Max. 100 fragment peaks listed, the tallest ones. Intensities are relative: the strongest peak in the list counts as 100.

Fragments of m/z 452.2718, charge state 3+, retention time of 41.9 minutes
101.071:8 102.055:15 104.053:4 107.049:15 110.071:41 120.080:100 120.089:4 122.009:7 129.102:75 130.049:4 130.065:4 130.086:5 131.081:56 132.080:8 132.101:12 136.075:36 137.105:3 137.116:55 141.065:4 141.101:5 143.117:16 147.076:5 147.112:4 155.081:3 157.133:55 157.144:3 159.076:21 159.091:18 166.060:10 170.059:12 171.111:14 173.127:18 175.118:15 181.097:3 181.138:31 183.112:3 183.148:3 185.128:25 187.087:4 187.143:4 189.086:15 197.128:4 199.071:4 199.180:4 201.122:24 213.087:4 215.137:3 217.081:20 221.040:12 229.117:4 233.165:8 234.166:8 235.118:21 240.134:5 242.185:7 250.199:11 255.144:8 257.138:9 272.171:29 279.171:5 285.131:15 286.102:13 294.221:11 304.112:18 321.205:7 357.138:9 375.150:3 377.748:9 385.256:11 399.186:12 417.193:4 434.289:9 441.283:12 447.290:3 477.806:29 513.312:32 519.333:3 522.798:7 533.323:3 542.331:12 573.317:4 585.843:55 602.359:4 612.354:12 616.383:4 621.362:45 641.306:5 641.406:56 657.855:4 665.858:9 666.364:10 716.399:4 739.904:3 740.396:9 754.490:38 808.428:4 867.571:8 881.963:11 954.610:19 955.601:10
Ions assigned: 101.071 [immonium Q]; 102.055 [immonium E]; 157.133 [a2]; 175.118 [y1]; 185.128 [b2]; 255.144 [y2-NH3]; 272.171 [y2]; 286.102 [internal-SES-H2O]; 304.112 [internal-SES]; 321.205 [y5++]; 375.150 [internal-ASES]; 377.748 [y6++]; 385.256 [y3]; 417.193 [internal-SESL]; 434.289 [y7++]; 477.806 [y8++]; 513.312 [y4]; 585.843 [y10++]; 612.354 [y11-H2O++]; 621.362 [y11++]; 641.406 [y5]; 754.490 [y6]; 867.571 [y7]; 954.610 [y8]
Interpretation: LASESLIKQIPR - 99%
Mods: none | Intensity explained: 36% | Source protein: Large ribosomal subunit protein uL1 (RPL10A, P62906) | Residues: 111-122 | Neutral mass: 1353.794 Da | Order taken from the database: S3-E4

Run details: Sample from Homo sapiens. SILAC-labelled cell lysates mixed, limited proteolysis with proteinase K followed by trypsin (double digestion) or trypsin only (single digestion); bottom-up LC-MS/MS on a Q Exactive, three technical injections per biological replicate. The sample: material: cell lysate; method: SILAC, Q Exactive; silac pair: MCF-10A vs MCF-7. The technique used to fragment the peptides was HCD.